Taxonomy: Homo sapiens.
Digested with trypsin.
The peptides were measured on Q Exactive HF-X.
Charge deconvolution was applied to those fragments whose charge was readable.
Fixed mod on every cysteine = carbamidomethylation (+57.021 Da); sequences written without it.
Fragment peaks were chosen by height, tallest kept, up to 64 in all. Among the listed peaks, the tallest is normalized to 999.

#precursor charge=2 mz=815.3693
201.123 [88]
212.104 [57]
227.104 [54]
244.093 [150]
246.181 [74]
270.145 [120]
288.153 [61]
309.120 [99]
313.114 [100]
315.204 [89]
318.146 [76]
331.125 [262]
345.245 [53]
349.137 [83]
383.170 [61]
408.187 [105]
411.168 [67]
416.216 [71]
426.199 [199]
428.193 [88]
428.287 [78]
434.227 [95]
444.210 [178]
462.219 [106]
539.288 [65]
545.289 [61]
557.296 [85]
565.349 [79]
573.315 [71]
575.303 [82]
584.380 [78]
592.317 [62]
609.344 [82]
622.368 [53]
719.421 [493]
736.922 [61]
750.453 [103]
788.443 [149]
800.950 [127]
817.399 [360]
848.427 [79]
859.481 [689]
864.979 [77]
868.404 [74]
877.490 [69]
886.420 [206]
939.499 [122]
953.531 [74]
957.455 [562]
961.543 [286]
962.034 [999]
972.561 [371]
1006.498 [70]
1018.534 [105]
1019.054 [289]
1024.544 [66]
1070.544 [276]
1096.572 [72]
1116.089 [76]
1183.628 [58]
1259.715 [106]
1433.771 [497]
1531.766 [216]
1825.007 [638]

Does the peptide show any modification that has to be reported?
Yes. What should be reported: phosphorylation on S8 and phosphorylation on S13.

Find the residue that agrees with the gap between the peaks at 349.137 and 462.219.
It works out to 113.082, which fits leucine or isoleucine (L/I) (residue mass 113.084).

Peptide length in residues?
Length: 15 residues.

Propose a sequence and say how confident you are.
SSSSLLAS[+79.9663]PGHIS[+79.9663]VK
Match probability: 99%
Other possibilities: nothing close

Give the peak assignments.
244.093: b3-H2O | 246.181: y2 | 270.145: SSL-H2O internal | 288.153: SSL internal | 315.204: y3-H3PO4 | 331.125: b4-H2O | 349.137: b4 | 428.287: y4-H3PO4 | 434.227: a5 | 444.210: b5-H2O | 462.219: b5 | 557.296: b6-H2O | 565.349: y5-H3PO4 | 575.303: b6 | 592.317: y11-H3PO4^2 | 622.368: y6-H3PO4 | 719.421: y7-H3PO4 | 817.399: y7 | 886.420: y8-H3PO4 | 957.455: y9-H3PO4 | 1006.498: b11-H3PO4 | 1070.544: y10-H3PO4 | 1183.628: y11-H3PO4